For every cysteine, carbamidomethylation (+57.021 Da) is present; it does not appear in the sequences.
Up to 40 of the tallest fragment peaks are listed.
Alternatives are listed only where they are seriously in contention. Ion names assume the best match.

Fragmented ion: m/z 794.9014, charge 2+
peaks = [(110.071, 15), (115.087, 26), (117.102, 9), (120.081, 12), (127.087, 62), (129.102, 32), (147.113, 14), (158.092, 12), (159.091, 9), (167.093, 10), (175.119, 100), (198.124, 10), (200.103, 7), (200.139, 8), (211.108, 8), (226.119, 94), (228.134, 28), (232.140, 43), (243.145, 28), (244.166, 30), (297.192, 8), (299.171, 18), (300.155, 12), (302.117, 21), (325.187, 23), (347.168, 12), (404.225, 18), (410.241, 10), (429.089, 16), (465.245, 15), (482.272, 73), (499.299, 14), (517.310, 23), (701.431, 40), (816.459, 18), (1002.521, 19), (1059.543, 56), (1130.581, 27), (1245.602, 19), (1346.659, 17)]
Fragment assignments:
y1 175.119
y3 404.225
y4 517.310
y6 701.431
y7 816.459
y9 1002.521
y10 1059.543
y11 1130.581
y12 1245.602
y13 1346.659
b2 243.145
y1-NH3 158.092
y4-H2O 499.299
b2-NH3 226.119
DAI internal 300.155
Suggested sequence: [Carbamyl]-AKTDAGGEDAILQTR (0.99)
Modified residues: carbamylation on the N-terminus
Formula: C64H109N21O26
Error: +1.9 ppm
Matched intensity: 49%
Backbone bonds with an ion: 10 of 14
From protein: Ubiquitin-like-conjugating enzyme ATG3 (ATG3, Q9NT62)
Location: 184-198
Residues whose order the peaks leave open: A1-K2, G7-E8, A10-I11, Q13-T14

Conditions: The sample derives from Homo sapiens. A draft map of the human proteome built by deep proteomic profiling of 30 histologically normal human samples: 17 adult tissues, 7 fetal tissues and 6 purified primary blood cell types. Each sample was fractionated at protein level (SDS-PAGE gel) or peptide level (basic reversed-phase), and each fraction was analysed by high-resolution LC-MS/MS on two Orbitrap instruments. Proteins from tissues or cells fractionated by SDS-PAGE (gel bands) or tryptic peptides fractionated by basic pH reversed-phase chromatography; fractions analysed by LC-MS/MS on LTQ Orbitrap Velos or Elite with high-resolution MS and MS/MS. Conditions of this sample: clinical group: histologically normal; time: adult; material: monocytes; extract: SDS-PAGE gel protein fractionation; method: gel fractionation, LTQ Orbitrap Velos; fraction: 04. The enzyme used for digestion was trypsin. Peptide fragmentation: HCD.